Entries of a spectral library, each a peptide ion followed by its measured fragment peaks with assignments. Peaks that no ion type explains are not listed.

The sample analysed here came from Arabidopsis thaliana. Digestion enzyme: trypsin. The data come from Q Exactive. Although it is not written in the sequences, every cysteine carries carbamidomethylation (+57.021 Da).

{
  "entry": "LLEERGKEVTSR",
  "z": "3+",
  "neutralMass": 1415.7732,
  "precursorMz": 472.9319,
  "msms": {"199.18": [48, "a2"], "227.18": [10, "b2"], "363.20": [3, "y3"], "435.24": [3, "y11 3+"], "462.27": [5, "y4"], "466.77": [4, "y8 2+"], "531.29": [28, "y9 2+"], "586.81": [19, "y10-H2O 2+"], "587.30": [16, "y10-NH3 2+"], "591.31": [10, "y5"], "595.81": [100, "y10 2+"], "643.83": [4, "y11-NH3 2+"], "652.36": [74, "y11 2+"]}
}
Estimated probability: 0.99

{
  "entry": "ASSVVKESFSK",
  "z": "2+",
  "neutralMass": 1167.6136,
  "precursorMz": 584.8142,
  "msms": {"84.08": [26, "K-NH3 immonium"], "129.10": [44, "y1-H2O"], "130.09": [18, "y1-NH3"], "131.08": [24, "a2"], "147.11": [33, "y1"], "159.08": [25, "b2"], "159.11": [17, "SV-CO internal"], "187.11": [10, "SV internal"], "216.14": [12, "y2-H2O"], "228.10": [54, "b3-H2O"], "234.14": [32, "y2"], "246.11": [10, "b3"], "317.18": [13, "a4"], "327.17": [39, "b4-H2O"], "345.18": [22, "b4"], "381.21": [5, "y3"], "412.73": [8, "y7 2+"], "444.25": [9, "b5"], "462.27": [17, "y8 2+"], "468.25": [18, "y4"], "496.78": [14, "y9-H2O 2+"], "505.78": [50, "y9 2+"], "540.29": [8, "y10-H2O 2+"], "549.30": [51, "y10 2+"], "575.81": [34, "precursor-H2O 2+"], "579.28": [12, "y5-H2O"], "597.29": [30, "y5"], "725.38": [70, "y6"], "788.42": [5, "b8"], "806.44": [11, "y7-H2O"], "824.45": [100, "y7"], "923.52": [22, "y8"], "1010.55": [31, "y9"]}
}
Estimated probability: 0.99